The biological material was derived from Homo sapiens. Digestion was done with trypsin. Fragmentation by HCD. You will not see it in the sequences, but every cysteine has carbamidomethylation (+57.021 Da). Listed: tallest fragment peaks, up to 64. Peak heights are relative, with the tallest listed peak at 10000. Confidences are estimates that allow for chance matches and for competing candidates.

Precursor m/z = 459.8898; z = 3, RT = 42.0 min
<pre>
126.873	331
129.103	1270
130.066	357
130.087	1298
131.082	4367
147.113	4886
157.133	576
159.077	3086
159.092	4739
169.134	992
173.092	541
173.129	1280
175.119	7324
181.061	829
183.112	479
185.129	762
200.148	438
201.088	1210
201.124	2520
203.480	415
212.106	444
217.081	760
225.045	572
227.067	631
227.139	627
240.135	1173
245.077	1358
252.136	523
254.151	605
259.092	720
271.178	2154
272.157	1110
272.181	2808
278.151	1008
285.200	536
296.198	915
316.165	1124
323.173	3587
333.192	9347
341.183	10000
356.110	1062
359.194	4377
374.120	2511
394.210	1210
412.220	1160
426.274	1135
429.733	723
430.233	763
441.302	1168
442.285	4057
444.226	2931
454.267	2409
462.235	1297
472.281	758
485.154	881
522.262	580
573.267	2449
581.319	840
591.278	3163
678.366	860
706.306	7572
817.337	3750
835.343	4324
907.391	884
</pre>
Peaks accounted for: y1 +K at 147.11 | y2 +W at 333.19 | y3 +E at 462.24 | y4 +E at 591.28 | y5 +D at 706.31 | y6 +E at 835.34 | b2 +SA at 159.08 | b4 +IS at 359.19 | b5 +L at 472.28 | y1-H2O at 129.10 | y1-NH3 at 130.09 | y2-NH3 at 316.17 | y3-H2O at 444.23 | y4-H2O at 573.27 | y6-H2O at 817.34 | b3-H2O at 254.15 | b4-H2O at 341.18 | b5-H2O at 454.27 | a2 at 131.08 | internal AI-CO at 157.13 | internal AE-CO at 173.09 | internal IS-CO at 173.13 | internal IS-H2O at 183.11 | internal AI at 185.13 | internal AE at 201.09 | internal IS at 201.12 | internal ED-CO at 217.08 | internal ED-H2O at 227.07 | internal ED at 245.08 | internal EE at 259.09 | internal EDE-H2O at 356.11 | internal EDE at 374.12 | Imm-W at 159.09
Call: SAISLAEDEEWK (confidence 50%); alternatively SAISIAEDEEWK (confidence 50%)
Observed mass: 1376.648 Da